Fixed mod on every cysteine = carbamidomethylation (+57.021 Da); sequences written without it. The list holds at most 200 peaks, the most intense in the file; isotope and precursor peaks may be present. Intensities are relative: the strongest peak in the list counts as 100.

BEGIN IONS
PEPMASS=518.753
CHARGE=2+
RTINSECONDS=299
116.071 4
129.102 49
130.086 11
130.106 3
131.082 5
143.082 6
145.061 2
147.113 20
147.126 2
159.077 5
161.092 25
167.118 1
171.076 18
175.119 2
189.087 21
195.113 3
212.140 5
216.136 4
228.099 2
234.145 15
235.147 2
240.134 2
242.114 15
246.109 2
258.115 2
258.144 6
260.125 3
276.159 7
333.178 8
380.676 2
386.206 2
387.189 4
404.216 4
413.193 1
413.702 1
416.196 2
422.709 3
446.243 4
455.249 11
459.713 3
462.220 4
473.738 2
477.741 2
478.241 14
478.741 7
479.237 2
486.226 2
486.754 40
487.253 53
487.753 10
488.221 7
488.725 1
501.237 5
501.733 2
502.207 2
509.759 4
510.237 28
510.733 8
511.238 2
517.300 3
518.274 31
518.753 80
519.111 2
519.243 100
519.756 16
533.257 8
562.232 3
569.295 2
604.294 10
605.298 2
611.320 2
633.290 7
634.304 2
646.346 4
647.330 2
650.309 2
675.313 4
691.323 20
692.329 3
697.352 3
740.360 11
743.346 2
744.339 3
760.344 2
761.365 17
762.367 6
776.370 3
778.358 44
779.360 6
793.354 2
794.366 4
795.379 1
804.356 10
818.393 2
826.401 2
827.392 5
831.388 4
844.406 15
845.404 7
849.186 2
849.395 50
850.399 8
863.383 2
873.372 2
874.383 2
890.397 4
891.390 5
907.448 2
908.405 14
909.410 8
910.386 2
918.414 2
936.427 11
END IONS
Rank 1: KM(ox)DEIQEK
Estimated confidence: 0.99
Modified residues: oxidation on M2
Share of listed intensity explained: 35%
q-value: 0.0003
Observed mass: 1035.491 Da
Order not shown by the fragments: M2-D3, E4-I5
Fragment assignments:
ion	m/z
p^2	518.75
y1-H2O	129.10
p-CH4SO^2	486.75
p-NH3^2	510.24
y1	147.11
b6	761.37
y7-CH4SO	844.41
y7	908.41
y1-NH3	130.09
y7 iso1	909.41
y2	276.16
b5	633.29
y7-CH4SO iso1	845.40
y2-H2O	258.14
b6 iso1	762.37
y7-NH3	891.39
b2-CH4SO	212.14
p-H2O^2	509.76
b7	890.40
y3	404.22
y3-NH3	387.19
y5	646.35
b6-CH4SO	697.35
y1-H2O iso1	130.11
y6-NH3	744.34
b4-H2O	502.21
y3-H2O	386.21
b6-H2O	743.35
b5-CH4SO	569.30
b7-NH3	873.37
b7-NH3 iso1	874.38
b7-CH4SO	826.40
a5	605.30
Likely co-fragmented peptide: TSASSAAEGEK, charge 2, m/z 519.24; its peaks: b2 189.09, b3 260.13, y3 333.18, y4 462.22, y5 533.26, y6 604.29, y7 691.32, y8 778.36, y9 849.40, y10 936.43

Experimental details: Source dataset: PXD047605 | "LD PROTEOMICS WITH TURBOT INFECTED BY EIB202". Origin (species): Scophthalmus maximus. Conditions of this sample: material: liver lipid droplets; time: 48 hours post-injection; treatment: PBS injection (control). Proteins were subjected to digestion with trypsin. Acquired on Q Exactive HF with HCD.